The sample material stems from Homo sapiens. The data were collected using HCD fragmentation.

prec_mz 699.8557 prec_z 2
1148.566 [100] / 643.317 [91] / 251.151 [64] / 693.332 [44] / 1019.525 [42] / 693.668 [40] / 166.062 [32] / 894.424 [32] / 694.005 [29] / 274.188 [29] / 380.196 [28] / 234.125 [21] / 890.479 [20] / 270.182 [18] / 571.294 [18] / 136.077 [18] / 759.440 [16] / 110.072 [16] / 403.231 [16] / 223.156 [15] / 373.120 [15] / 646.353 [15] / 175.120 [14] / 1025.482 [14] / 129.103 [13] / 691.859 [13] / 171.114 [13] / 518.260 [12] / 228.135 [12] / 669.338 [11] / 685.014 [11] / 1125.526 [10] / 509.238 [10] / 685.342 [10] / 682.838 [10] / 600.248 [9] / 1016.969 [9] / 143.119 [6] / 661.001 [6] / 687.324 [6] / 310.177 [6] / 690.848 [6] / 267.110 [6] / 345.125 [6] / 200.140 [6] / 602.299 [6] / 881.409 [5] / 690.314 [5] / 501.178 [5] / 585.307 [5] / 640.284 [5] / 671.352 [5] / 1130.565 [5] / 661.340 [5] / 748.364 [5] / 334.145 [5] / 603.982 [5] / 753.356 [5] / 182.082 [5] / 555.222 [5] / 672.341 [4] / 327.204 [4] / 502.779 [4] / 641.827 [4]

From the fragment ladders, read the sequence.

For the precursor at m/z 699.8557 in charge state 2+, the neutral mass is 1397.697 Da.

The y series goes from the C-terminus, and its starting value is water plus a proton (19.018):
y1 175.120: +156.102 = R
y2 274.188: +99.068 = V
y3 403.231: +129.043 = E
y4 518.260: +115.029 = D
y5 646.353: +128.093 = K
y6 759.440: +113.087 = L/I
y7 890.479: +131.039 = M
y8 1019.525: +129.046 = E
y9 1148.566: +129.041 = E
From: last y ion; to: whole peptide (MH+); difference: 250.14 = a mass that would fit H + L/I

b series read N-terminus first; origin at a proton (1.007):
b2 251.151: +250.144 = a mass that would fit H + L/I
b3 380.196: +129.045 = E
b4 509.238: +129.042 = E
b5 640.284: +131.046 = M
b6 753.356: +113.072 = L/I
b? 1125.526: +372.170 = perhaps W + W
From the last b ion up to MH+ less water: 255.17 = a mass that would fit R + V

From these steps alone: <gap 250.144>EEMLKDEVR. Read L as L or I.

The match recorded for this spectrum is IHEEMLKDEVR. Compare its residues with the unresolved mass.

250.144 = IH (calculated 250.143)
Peptide mass: 1397.697 Da (calculated).

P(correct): 99%
Peak identities:
ion	m/z
y1 +R	175.120
y2 +V	274.188
y3 +E	403.231
y4 +D	518.260
y5 +K	646.353
y6 +L	759.440
y7 +M	890.479
y8 +E	1019.525
y9 +E	1148.566
y10 2+ +H	643.317
b2 +IH	251.151
b3 +E	380.196
b4 +E	509.238
b5 +M	640.284
b6 +L	753.356
b9 +KDE	1125.526
y9-H2O	1130.565
a2	223.156
parent-H2O 2+	690.848
internal HE	267.110
imm H	110.072